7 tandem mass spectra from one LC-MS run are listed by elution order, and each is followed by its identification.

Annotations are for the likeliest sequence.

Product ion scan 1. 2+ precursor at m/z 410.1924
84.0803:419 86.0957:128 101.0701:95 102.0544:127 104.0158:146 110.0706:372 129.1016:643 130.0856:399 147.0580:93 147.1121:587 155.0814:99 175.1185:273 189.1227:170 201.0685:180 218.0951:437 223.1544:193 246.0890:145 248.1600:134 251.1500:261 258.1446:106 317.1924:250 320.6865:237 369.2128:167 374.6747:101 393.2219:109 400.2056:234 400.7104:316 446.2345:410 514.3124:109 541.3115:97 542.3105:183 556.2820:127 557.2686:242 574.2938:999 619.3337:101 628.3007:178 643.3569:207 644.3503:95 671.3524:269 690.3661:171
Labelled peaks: 101.0701 immonium Q | 102.0544 immonium E | 175.1185 y1 | 218.0951 a2 | 246.0890 b2 | 317.1924 y3 | 374.6747 y6 2+ | 446.2345 y4 | 556.2820 y5-H2O | 557.2686 y5-NH3 | 574.2938 y5
Interpretation: AC[+71.0371]QEAAR
Estimated probability: 0.90

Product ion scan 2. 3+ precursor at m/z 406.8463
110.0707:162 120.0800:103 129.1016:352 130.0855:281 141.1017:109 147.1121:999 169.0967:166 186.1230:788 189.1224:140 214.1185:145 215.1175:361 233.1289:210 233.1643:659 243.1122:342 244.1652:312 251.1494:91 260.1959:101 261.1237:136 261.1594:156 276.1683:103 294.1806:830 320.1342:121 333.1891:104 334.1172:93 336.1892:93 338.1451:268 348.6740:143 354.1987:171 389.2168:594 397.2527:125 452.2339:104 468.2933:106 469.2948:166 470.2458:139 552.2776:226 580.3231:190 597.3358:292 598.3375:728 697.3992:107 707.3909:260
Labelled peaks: 110.0707 immonium H | 233.1289 a2 | 243.1122 b2-H2O | 261.1237 b2 | 276.1683 y2 | 333.1891 y3 | 348.6740 y6 2+ | 452.2339 y4-H2O | 470.2458 y4
Interpretation: M(+15.99)IM(+15.99)DPEHGTR
Estimated probability: 0.90
Mods: oxidation on M1 and oxidation on M3
Formula: C48H79N15O18S2
Mass error: +0.1 ppm

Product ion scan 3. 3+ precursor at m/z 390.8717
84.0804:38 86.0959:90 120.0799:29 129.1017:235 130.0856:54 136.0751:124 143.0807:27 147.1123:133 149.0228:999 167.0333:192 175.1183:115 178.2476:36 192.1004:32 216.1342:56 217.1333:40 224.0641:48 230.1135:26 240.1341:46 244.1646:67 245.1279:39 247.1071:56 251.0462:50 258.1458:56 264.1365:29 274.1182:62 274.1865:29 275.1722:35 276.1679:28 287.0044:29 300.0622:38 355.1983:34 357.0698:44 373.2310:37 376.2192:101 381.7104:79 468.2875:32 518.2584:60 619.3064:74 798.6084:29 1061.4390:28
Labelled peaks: 84.0804 immonium K-NH3 | 86.0959 immonium L/I | 240.1341 b2-H2O | 244.1646 y2 | 258.1458 b2 | 355.1983 b3 | 468.2875 b4
Interpretation: KEPLNEESKP
Estimated probability: 0.90
Mods: none
Formula: C50H83N13O19
Mass error: +0.4 ppm

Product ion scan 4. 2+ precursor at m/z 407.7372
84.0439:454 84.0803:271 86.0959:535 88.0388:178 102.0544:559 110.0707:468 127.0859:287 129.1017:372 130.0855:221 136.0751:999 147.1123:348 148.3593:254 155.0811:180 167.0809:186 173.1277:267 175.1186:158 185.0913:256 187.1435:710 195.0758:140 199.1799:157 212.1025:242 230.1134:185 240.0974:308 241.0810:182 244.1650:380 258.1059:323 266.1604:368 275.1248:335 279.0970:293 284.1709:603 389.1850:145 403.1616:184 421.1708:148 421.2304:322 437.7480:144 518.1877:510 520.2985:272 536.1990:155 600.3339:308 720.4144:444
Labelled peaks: 84.0803 immonium K-NH3 | 86.0959 immonium L/I | 88.0388 immonium D | 129.1017 y1-H2O | 130.0855 y1-NH3 | 147.1123 y1 | 187.1435 a2 | 244.1650 y2 | 600.3339 y6
Interpretation: TIVADAPK
Estimated probability: 0.90
Mods: none
Formula: C36H63N9O12
Mass error: +0.3 ppm

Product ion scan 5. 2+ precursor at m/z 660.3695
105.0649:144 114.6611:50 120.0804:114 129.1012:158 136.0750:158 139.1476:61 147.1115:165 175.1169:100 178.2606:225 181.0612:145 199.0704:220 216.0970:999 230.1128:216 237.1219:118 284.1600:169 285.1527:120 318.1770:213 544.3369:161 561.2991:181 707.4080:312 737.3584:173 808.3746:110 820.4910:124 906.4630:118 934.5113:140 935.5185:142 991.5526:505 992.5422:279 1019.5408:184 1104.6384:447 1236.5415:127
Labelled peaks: 129.1012 y1-H2O | 136.0750 immonium Y | 147.1115 y1 | 199.0704 b2-NH3 | 216.0970 b2 | 285.1527 int IGN | 318.1770 y3 | 544.3369 y5 | 707.4080 y6 | 820.4910 y7 | 991.5526 y9 | 1104.6384 y10
Interpretation: SQIGNIYLLNGK
Estimated probability: 0.99
Mods: none
Formula: C59H98N16O18
Mass error: -0.0 ppm

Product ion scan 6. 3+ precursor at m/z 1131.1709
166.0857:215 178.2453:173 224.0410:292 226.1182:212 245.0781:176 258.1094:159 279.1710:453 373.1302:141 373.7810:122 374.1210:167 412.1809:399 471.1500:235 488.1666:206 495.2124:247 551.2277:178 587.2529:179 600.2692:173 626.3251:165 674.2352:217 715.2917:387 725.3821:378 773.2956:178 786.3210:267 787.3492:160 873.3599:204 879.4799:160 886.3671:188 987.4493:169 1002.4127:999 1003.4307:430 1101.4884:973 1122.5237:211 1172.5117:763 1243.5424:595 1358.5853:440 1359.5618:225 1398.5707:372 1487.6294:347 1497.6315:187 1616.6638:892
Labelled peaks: 166.0857 y1 | 226.1182 int PQ | 245.0781 int DE | 258.1094 int EQ | 279.1710 y2 | 374.1210 int DEE | 412.1809 int EPQG | 600.2692 b5 | 715.2917 b6 | 873.3599 b8 | 1002.4127 b9 | 1101.4884 b10 | 1172.5117 b11 | 1243.5424 b12 | 1358.5853 b13 | 1487.6294 b14 | 1616.6638 b15
Interpretation: DRAEQDASEVAADEEPQGETLVADQEDDVIF
Estimated probability: 0.90
Mods: none
Formula: C140H215N37O61
Mass error: +1.5 ppm

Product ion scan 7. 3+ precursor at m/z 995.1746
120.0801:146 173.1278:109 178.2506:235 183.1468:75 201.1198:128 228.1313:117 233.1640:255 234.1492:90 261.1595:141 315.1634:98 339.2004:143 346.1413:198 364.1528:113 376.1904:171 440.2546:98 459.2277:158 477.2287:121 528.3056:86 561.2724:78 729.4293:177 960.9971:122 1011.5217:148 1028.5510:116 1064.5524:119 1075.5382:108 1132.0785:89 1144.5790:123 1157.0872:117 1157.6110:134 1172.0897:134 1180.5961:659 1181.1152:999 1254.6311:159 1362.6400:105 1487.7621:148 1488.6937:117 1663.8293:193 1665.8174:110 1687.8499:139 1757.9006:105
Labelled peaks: 120.0801 immonium F | 233.1640 a2 | 261.1595 b2 | 339.2004 int PLQ | 346.1413 int FDT-H2O | 364.1528 int FDT | 376.1904 b3 | 459.2277 b4-H2O | 477.2287 b4 | 729.4293 y6 | 960.9971 y17 2+ | 1011.5217 y18 2+ | 1075.5382 y19 2+ | 1132.0785 y20 2+ | 1172.0897 y21-NH3 2+ | 1180.5961 y21 2+ | 1487.7621 y13 | 1757.9006 y16
Interpretation: IFDTFPLQTYAAQTDKDEAVALEIQR
Estimated probability: 0.90
Mods: none
Formula: C134H207N33O44
Mass error: +1.5 ppm

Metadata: Experimental condition: organism: Saccharomyces cerevisiae. Protease for the digest: trypsin. The data were collected using HCD fragmentation.